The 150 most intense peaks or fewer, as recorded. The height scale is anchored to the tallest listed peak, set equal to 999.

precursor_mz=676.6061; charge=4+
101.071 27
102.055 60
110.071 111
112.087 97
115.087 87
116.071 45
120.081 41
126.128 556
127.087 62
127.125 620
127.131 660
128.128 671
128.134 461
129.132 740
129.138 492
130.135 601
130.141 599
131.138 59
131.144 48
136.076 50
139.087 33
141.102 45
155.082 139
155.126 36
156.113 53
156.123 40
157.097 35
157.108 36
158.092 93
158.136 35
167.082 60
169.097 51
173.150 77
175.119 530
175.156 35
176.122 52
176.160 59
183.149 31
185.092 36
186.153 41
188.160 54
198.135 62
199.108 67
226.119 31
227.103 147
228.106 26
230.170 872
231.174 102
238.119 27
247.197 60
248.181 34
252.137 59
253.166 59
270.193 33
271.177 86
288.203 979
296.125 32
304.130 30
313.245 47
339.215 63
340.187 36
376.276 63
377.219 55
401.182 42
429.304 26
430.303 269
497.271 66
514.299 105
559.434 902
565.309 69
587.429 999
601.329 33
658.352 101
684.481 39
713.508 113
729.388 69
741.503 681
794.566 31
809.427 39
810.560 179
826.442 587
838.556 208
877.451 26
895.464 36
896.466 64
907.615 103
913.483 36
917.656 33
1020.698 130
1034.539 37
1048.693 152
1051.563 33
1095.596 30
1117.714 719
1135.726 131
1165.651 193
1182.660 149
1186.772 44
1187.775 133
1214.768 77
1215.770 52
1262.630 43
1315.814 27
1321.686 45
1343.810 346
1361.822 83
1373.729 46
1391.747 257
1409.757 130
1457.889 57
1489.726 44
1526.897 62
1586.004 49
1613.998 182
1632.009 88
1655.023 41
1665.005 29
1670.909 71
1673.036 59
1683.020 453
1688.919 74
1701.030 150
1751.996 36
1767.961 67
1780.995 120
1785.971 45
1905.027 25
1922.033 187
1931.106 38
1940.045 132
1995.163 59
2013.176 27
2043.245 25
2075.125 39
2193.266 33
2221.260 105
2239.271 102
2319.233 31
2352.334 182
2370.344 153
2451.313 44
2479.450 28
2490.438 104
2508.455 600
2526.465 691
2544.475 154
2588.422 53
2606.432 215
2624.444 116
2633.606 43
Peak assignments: 175.12 is y1; 288.20 is y2; 514.30 is y4; 601.33 is y5; 658.35 is y6; 729.39 is y7; 826.44 is y8; 1262.63 is y11; 587.43 is b1; 684.48 is b2; 741.50 is b3; 838.56 is b4; 1048.69 is b6; 157.11 is y1-H2O; 158.09 is y1-NH3; 270.19 is y2-H2O; 271.18 is y2-NH3; 497.27 is y4-NH3; 895.46 is y9-H3PO4; 1051.56 is y10-H3PO4; 1117.71 is b7-H3PO4; 1214.77 is b8-H3PO4; 1343.81 is b9-H3PO4; 559.43 is a1; 713.51 is a3; 810.56 is a4; 1020.70 is a6; 127.09 is int(PG-CO); 141.10 is int(PA-CO); 155.08 is int(PG); 157.10 is int(SP-CO); 167.08 is int(SP-H2O); 169.10 is int(PA); 185.09 is int(SP); 199.11 is int(PE-CO); 226.12 is int(PAG); 227.10 is int(PE); 252.14 is int(PGP); 340.19 is int(PEI); 102.06 is immonium E; 112.09 is immonium R-NH3; 230.17 is intact tag; 126.13 is reporter; 127.13 is reporter; 127.13 is reporter; 128.13 is reporter; 128.13 is reporter; 129.13 is reporter; 129.14 is reporter; 130.14 is reporter; 130.14 is reporter; 131.14 is reporter; 131.14 is reporter; 176.12 is y1 iso1; 228.11 is int(PE) iso1; 231.17 is intact tag iso1; 1215.77 is b8-H3PO4 iso1
Potential peptides: {"[TMT6plex]-K[TMT6plex]PGPPLS[Phospho]PEIRS[Phospho]PAGSPELR": "confident"}
PTMs: a TMT 6/10/11-plex tag on the N-terminus, a TMT 6/10/11-plex tag on K1, phosphorylation on S7 and phosphorylation on S12
Chemical formula: C108[13C]8H195N29[15N]2O38P2
Monoisotopic mass: 2702.3964 Da
Mass error: -0.4 ppm
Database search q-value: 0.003
From protein: Chromosome alignment-maintaining phosphoprotein 1 (CHAMP1, Q96JM3)
Residues: 421-440
Organism: Homo sapiens
Precursor neutral mass: 2702.395 Da
Order not fixed by the main ion series: P5-L6, S7-E9, I10-S12, P17-E18

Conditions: The sample was sourced from Homo sapiens. Digestion protease: trypsin. Instrument for these spectra: Q Exactive HF-X. Peaks come from MaxQuant's processed lists, in which most multiply charged fragments are given as 1+.